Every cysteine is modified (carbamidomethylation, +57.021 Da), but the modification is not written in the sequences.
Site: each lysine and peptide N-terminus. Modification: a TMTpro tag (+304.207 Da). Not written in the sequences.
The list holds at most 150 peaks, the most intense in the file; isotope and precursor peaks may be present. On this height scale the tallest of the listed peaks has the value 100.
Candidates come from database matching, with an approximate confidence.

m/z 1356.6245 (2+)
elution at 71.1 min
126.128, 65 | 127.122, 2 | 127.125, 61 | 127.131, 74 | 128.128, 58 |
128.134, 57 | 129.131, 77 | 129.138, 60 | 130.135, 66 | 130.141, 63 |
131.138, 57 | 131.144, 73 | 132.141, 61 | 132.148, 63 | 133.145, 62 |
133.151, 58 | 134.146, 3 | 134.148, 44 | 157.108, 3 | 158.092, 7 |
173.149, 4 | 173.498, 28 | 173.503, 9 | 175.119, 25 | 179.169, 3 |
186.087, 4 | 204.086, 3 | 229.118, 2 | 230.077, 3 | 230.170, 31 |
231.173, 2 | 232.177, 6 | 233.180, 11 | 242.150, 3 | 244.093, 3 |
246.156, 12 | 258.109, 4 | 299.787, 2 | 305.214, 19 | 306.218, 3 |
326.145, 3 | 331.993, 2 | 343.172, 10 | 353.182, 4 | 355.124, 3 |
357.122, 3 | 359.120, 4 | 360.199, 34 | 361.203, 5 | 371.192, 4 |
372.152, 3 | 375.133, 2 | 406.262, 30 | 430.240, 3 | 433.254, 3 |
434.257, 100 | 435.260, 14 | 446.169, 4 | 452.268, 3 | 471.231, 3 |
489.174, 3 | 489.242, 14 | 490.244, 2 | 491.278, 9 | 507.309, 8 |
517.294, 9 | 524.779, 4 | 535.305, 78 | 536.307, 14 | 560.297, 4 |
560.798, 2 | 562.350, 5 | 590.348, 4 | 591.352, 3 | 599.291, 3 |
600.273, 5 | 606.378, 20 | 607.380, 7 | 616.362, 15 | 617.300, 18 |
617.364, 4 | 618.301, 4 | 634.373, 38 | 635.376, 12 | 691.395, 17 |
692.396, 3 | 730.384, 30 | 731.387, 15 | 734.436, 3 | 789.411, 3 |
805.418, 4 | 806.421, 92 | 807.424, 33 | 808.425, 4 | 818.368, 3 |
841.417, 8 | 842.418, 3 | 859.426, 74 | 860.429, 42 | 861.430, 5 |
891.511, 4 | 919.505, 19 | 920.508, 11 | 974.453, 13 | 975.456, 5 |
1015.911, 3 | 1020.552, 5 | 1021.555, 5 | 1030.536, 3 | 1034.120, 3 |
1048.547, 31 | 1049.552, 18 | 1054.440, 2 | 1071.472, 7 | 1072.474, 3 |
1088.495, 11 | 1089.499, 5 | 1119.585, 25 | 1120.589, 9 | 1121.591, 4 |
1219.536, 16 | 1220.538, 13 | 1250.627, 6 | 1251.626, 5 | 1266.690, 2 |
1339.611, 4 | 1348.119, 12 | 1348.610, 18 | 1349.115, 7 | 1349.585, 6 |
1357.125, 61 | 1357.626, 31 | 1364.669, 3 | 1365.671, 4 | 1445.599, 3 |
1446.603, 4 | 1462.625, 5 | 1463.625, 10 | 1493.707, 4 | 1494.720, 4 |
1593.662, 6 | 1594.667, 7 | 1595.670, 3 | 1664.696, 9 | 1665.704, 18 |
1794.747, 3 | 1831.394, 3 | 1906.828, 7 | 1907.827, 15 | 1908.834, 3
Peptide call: ETVGDLEAMNEMNDELQENAR
Assignment confidence: confident
Mods: only the fixed ones; Precursor error: +0.2 ppm; Explained intensity: 89%; Bonds covered: 20 of 20; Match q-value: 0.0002; Observed mass: 2711.234 Da; Order not fixed by the main ion series: none
Ions assigned:
  175.119 y1
  246.156 y2
  360.199 y3
  489.242 y4
  617.300 y5
  730.384 y6
  859.426 y7
  974.453 y8
  1088.495 y9
  1219.536 y10
  1462.625 y12
  1593.662 y13
  1664.696 y14
  1906.828 y16
  434.257 b1
  535.305 b2
  634.373 b3
  691.395 b4
  806.421 b5
  919.505 b6
  1048.547 b7
  1119.585 b8
  1250.627 b9
  1364.669 b10
  1493.707 b11
  157.108 y1-H2O
  158.092 y1-NH3
  343.172 y3-NH3
  471.231 y4-H2O
  599.291 y5-H2O
  600.273 y5-NH3
  841.417 y7-H2O
  1071.472 y9-NH3
  1445.599 y12-NH3
  517.294 b2-H2O
  616.362 b3-H2O
  1030.536 b7-H2O
  406.262 a1
  507.309 a2
  606.378 a3
  891.511 a6
  1020.552 a7
  1348.119 prec-NH3++
  186.087 int NA
  229.118 int DL
  230.077 int ND
  242.150 int LQ
  244.093 int NE
  258.109 int QE
  353.182 int ELQ-H2O
  357.122 int MNE-H2O
  359.120 int NDE
  371.192 int ELQ
  372.152 int QEN
  375.133 int MNE
  446.169 int EAMN
  489.174 int NEMN
  305.214 intact tag
  126.128 reporter
  127.122 reporter
  127.125 reporter
  127.131 reporter
  128.128 reporter
  128.134 reporter
  129.131 reporter
  129.138 reporter
  130.135 reporter
  130.141 reporter
  131.138 reporter
  131.144 reporter
  132.141 reporter
  132.148 reporter
  133.145 reporter
  133.151 reporter
  134.146 reporter
  134.148 reporter
  306.218 intact tag M+1
  361.203 y3 M+1
  435.260 b1 M+1
  490.244 y4 M+1
  536.307 b2 M+1
  607.380 a3 M+1
  617.364 b3-H2O M+1
  618.301 y5 M+1
  635.376 b3 M+1
  692.396 b4 M+1
  731.387 y6 M+1
  807.424 b5 M+1
  808.425 b5 M+2
  842.418 y7-H2O M+1
  860.429 y7 M+1
  861.430 y7 M+2
  920.508 b6 M+1
  975.456 y8 M+1
  1021.555 a7 M+1
  1049.552 b7 M+1
  1072.474 y9-NH3 M+1
  1089.499 y9 M+1
  1120.589 b8 M+1
  1121.591 b8 M+2
  1220.538 y10 M+1
  1251.626 b9 M+1
  1348.610 prec-NH3++ M+1
  1349.115 prec-NH3++ M+2
  1365.671 b10 M+1
  1446.603 y12-NH3 M+1
  1494.720 b11 M+1
  1594.667 y13 M+1
  1595.670 y13 M+2
  1665.704 y14 M+1
  1907.827 y16 M+1
  1908.834 y16 M+2

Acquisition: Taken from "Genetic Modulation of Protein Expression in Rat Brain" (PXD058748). Organism: Rattus norvegicus. Experimental condition: material: whole brain. Enzyme: trypsin. Instrument: Orbitrap Fusion; fragmentation: HCD.